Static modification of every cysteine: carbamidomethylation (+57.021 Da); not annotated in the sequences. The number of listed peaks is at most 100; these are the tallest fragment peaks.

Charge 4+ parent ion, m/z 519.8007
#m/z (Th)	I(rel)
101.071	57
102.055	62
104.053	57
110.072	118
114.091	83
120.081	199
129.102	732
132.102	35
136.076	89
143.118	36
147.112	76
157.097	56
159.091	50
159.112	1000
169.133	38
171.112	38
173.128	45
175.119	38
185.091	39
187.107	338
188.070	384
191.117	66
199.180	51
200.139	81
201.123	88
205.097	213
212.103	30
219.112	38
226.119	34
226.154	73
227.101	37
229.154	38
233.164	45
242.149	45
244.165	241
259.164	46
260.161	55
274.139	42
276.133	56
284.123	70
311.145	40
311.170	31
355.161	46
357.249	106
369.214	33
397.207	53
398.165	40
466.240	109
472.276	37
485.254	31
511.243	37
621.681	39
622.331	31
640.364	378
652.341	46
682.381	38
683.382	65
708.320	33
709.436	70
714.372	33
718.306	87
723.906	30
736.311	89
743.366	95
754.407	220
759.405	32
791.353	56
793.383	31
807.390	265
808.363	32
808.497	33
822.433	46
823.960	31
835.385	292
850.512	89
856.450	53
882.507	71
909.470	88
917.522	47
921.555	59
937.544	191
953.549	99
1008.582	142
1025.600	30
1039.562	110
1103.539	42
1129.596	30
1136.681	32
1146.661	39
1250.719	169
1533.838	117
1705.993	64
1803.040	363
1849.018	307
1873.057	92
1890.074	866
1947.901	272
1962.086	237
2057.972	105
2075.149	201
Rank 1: SVSPVVRVAVEAKNPADLPK
Chance of being right: 0.99
Formula: C92H158N26O28 | Mass error: -0.1 ppm | Backbone bonds with an ion: 11 of 19 | Protein: Elongation factor 2 (Eef2, P58252) | Protein's organism: Mus musculus | Neutral mass: 2075.174 Da | Order not fixed by the main ion series: S1-V2, V5-E11, P15-A16
Fragment assignments: 102.06 = immonium E | 129.10 = y1-H2O | 147.11 = y1 | 159.11 = a2 | 187.11 = b2 | 226.15 = y2-H2O | 244.17 = y2 | 274.14 = b3 | 284.12 = internal PAD | 357.25 = y3 | 397.21 = internal PADL | 398.17 = internal NPAD | 472.28 = y4 | 640.36 = y6 | 754.41 = y7 | 882.51 = y8 | 953.55 = y9 | 1705.99 = y16 | 1803.04 = y17 | 1873.06 = y18-NH3 | 1890.07 = y18

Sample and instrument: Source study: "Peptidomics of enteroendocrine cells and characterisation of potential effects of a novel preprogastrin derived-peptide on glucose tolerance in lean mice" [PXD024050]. The sample derives from Mus musculus. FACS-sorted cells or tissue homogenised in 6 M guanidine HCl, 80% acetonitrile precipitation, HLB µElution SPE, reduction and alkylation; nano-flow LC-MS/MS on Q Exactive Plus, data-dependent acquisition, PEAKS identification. Peptides analyzed as is, no protease digest.